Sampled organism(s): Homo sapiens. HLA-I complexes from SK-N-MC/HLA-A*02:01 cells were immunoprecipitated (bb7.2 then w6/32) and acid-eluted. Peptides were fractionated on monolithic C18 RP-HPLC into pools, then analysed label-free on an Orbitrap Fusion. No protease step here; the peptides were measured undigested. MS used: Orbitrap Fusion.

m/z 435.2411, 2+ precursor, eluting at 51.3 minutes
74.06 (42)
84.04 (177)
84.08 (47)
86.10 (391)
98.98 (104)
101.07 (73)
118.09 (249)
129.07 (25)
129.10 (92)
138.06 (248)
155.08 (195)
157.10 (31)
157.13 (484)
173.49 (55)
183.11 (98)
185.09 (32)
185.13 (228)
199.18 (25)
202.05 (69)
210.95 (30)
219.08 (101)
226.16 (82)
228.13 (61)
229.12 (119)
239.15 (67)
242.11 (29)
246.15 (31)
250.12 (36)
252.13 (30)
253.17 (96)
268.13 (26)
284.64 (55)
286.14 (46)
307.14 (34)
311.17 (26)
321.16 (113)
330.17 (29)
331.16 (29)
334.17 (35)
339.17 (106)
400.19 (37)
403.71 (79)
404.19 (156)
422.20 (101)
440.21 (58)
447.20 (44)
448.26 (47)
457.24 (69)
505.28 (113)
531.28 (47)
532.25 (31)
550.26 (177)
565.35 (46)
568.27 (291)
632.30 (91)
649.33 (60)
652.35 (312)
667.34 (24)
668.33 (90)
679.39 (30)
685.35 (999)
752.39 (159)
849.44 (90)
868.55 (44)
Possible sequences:
1. ALPGPSTQV: 0.99
PTMs: none
Chemical formula: C38H64N10O13
Theoretical neutral mass: 868.4654 Da
Precursor error: +2.5 ppm
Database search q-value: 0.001
Protein's organism: Homo sapiens
Stretches of unproven order: A1-L2, P3-G4, P5-T7
Marked peaks:
74.06  imm T
84.04  imm Q-NH3
86.10  imm L/I
101.07  imm Q
118.09  y(1)
155.08  int PG
157.10  int PS-CO
157.13  a(2)
185.09  int PS
185.13  b(2)
228.13  y(2)-H2O
229.12  y(2)-NH3
242.11  int GPS
246.15  y(2)
252.13  int PGP
268.13  int PST-H2O
286.14  int PST
330.17  y(3)-NH3
339.17  int PGPS
440.21  int PGPST
505.28  b(6)-H2O
531.28  y(5)
568.27  int PGPSTQ
667.34  y(7)-H2O
668.33  y(7)-NH3
685.35  y(7)
752.39  b(8)